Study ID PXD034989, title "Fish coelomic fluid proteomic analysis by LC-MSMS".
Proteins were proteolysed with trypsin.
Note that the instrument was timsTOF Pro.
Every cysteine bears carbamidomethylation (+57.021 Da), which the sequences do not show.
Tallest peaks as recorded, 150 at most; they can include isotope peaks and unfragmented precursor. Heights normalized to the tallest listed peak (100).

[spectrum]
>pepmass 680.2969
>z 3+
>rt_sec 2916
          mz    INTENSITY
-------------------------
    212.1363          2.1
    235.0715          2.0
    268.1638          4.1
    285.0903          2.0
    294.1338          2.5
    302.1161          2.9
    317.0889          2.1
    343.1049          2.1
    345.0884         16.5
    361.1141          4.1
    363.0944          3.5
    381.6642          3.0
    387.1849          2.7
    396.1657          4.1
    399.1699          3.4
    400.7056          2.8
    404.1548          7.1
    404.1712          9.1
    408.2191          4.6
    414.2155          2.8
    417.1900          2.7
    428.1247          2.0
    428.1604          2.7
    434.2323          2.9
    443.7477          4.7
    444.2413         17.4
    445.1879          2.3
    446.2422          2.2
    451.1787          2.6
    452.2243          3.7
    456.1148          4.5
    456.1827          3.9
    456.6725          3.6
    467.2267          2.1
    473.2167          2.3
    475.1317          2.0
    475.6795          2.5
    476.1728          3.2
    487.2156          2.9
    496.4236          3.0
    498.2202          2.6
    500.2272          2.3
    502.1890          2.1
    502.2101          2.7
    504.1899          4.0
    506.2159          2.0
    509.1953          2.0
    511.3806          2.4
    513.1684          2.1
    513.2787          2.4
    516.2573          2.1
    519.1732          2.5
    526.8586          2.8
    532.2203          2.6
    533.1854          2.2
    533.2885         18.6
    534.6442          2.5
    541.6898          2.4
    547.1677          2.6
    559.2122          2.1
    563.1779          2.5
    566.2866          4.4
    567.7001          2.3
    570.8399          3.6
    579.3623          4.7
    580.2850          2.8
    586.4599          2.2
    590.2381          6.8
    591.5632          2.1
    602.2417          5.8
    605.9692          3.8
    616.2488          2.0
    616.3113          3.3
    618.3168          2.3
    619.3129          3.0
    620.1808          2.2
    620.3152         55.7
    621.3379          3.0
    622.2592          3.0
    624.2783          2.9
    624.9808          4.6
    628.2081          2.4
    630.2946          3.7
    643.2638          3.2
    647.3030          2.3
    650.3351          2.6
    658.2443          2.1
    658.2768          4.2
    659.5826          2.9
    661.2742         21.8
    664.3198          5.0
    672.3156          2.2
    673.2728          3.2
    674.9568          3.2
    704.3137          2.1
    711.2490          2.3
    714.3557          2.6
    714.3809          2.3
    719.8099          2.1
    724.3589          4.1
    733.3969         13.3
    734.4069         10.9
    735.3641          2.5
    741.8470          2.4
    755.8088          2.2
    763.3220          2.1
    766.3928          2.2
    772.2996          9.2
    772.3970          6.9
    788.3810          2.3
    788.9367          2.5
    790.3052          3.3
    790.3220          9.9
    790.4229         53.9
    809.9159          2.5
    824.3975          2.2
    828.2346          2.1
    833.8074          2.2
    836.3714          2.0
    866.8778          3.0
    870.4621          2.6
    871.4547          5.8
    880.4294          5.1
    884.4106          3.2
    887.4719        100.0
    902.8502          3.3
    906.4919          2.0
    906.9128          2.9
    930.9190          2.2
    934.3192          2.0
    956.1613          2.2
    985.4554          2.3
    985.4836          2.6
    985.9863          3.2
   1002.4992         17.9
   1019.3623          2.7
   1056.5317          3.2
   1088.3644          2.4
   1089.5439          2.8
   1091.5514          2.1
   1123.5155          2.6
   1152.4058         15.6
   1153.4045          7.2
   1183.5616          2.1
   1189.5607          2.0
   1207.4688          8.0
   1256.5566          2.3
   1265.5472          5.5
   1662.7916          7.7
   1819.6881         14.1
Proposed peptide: CKDWAECSDPGLSVCVR (99%)
Chemical formula: C83H131N25O29S3 | Error: -0.9 ppm | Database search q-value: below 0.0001 | Measured neutral mass: 2037.869 Da
Peaks accounted for: 533.2885 [y4]; 620.3152 [y5 +S]; 733.3969 [y6 +L]; 790.4229 [y7 +G]; 887.4719 [y8 +P]; 444.2413 [y8^2+]; 1002.4992 [y9 +D]; 1089.5439 [y10 +S]; 404.1548 [b3 +CKD]; 590.2381 [b4 +W]; 661.2742 [b5 +A]; 790.3220 [b6 +E]; 475.6795 [b7^2+ +C]; 1152.4058 [b9 +SD]; 417.1900 [y3-NH3]; 516.2573 [y4-NH3]; 772.3970 [y7-H2O]; 870.4621 [y8-NH3]; 985.4836 [y9-NH3]; 866.8778 [y15-H2O^2+]; 930.9190 [y16-H2O^2+]; 643.2638 [b5-H2O]; 772.2996 [b6-H2O]; 1019.3623 [b8-H2O]; 567.7001 [b9-H2O^2+]; 268.1638 [PGL internal]; 343.1049 [AEC-H2O internal]; 345.0884 [CSD-H2O internal]; 361.1141 [AEC internal]; 363.0944 [CSD internal]; 502.1890 [DWAE internal]; 734.4069 [y6 isotope]; 1153.4045 [b9 isotope]